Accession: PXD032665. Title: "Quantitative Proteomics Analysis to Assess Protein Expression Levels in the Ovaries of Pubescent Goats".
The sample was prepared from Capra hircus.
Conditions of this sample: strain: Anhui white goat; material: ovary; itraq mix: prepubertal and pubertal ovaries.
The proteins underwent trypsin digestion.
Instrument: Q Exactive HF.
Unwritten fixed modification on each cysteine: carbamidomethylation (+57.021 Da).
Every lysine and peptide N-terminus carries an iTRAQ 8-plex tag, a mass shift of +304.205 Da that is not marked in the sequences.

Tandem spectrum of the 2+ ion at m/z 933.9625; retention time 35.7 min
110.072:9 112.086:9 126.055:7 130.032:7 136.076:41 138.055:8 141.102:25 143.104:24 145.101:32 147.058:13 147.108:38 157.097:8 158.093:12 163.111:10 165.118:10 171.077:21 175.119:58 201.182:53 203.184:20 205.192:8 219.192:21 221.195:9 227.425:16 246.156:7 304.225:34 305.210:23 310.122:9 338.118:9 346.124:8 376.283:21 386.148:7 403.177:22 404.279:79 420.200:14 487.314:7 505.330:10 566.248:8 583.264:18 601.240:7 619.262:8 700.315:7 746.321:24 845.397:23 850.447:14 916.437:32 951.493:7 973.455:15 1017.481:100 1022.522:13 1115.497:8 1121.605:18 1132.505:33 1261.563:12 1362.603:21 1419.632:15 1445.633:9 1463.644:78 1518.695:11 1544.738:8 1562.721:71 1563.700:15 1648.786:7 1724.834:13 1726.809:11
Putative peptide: VTTEDTALYYCAR 99%
Elemental formula: C74[13C]7H127N20[15N]O27S
Monoisotopic mass: 1865.9136 Da
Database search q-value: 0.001
Annotation: 112.086 -> imm. R-NH3, 136.076 -> imm. Y, 158.093 -> y1-NH3+, 175.119 -> y1+, 246.156 -> y2+, 305.210 -> cleaved tag, 346.124 -> TED internal, 376.283 -> a1+, 404.279 -> b1+, 487.314 -> b2-H2O+, 505.330 -> b2+, 845.397 -> y6+, 850.447 -> b5+, 916.437 -> y7+, 951.493 -> b6+, 1017.481 -> y8+, 1022.522 -> b7+, 1115.497 -> y9-NH3+, 1132.505 -> y9+, 1261.563 -> y10+, 1362.603 -> y11+, 1445.633 -> y12-H2O+, 1463.644 -> y12+